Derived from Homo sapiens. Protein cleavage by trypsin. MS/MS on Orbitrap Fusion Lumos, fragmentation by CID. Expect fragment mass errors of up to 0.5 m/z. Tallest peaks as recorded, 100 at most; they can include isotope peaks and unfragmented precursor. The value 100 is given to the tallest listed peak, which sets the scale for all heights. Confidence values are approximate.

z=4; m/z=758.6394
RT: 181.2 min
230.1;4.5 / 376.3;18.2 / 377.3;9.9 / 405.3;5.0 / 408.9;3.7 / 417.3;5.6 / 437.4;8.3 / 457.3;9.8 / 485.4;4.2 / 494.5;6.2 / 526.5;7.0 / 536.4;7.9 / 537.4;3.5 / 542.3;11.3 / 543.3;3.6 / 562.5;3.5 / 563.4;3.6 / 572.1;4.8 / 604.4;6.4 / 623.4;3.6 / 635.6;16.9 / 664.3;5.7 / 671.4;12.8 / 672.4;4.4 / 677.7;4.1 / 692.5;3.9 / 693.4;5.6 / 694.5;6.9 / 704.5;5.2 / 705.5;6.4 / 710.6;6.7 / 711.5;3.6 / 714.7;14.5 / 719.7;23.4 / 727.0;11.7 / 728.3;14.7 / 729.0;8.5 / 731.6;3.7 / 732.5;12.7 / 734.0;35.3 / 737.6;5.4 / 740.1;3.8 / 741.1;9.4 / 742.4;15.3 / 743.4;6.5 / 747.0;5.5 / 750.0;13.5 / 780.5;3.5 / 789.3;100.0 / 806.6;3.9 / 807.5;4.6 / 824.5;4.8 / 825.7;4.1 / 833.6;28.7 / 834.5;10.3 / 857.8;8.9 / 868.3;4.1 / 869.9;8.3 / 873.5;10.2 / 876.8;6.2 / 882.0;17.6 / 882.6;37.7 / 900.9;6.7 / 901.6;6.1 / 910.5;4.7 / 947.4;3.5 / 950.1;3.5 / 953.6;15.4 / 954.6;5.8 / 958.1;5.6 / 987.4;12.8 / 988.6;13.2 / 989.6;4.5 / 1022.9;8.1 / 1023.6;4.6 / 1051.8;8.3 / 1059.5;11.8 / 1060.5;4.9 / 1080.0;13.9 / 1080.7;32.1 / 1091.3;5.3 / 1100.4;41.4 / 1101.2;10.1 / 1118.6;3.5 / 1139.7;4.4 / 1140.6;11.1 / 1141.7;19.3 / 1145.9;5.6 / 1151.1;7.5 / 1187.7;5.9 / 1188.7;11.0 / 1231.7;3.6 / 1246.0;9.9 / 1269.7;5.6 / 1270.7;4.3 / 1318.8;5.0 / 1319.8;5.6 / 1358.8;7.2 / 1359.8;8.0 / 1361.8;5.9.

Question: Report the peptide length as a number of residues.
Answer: Length: 25 residues.

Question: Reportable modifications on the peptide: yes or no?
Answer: Yes, the following: a TMT 6/10/11-plex tag on the N-terminus.

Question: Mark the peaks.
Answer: 405.3 y3 | 542.3 y4 | 671.4 y5 | 742.4 y6 | 873.5 y7 | 437.4 y7^2 | 988.6 y8 | 1059.5 y9 | 1269.7 y11 | 635.6 y11^2 | 789.3 y14^2 | 857.8 y15^2 | 1051.8 y19^2 | 1100.4 y20^2 | 734.0 y20^3 | 457.3 b2 | 604.4 b3 | 732.5 b4 | 833.6 b5 | 1118.6 b8 | 1231.7 b9 | 1318.8 b10 | 882.0 b14^2 | 1080.0 b18^2 | 1246.0 b21^2 | 953.6 b24^3 | 1141.7 y21-H2O^2 | 1022.9 b17^2 or y18^2 | 543.3 y4 iso1 | 672.4 y5 iso1 | 743.4 y6 iso1 | 834.5 b5 iso1 | 989.6 y8 iso1 | 1060.5 y9 iso1 | 1270.7 y11 iso1

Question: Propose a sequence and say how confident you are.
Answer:
- (tmt)-INFQTPGMLSHPPIPIADMAEHTER (almost certain, 99%)

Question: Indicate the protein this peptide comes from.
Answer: Isoform PTPS-MEB of Receptor-type tyrosine-protein phosphatase S (PTPRS, Q13332-3), residues 1340 to 1364.

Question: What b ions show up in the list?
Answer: b2, b3, b4, b5, b8, b9, b10, b14, b18, b21 and b24.

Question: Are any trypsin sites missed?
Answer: No.